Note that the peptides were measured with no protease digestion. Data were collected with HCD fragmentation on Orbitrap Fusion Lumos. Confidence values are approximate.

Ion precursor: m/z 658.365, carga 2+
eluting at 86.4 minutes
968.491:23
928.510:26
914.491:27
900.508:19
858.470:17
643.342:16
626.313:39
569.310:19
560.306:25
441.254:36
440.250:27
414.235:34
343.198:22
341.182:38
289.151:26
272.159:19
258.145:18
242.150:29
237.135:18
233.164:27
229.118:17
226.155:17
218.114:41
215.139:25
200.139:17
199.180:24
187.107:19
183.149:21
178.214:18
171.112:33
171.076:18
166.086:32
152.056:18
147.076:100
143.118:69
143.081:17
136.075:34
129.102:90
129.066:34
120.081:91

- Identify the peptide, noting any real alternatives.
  {"GISTGNLITGLAAGA": 0.99}

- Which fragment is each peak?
  147.08: y2; 218.11: y3; 289.15: y4; 560.31: y7; 900.51: y10; 171.11: b2; 258.15: b3; 643.34: b7; 914.49: b10; 129.07: y2-H2O; 341.18: b4-H2O; 626.31: b7-NH3; 143.12: a2; 242.15: int(GLA); 272.16: int(ITG); 343.20: int(TGLA)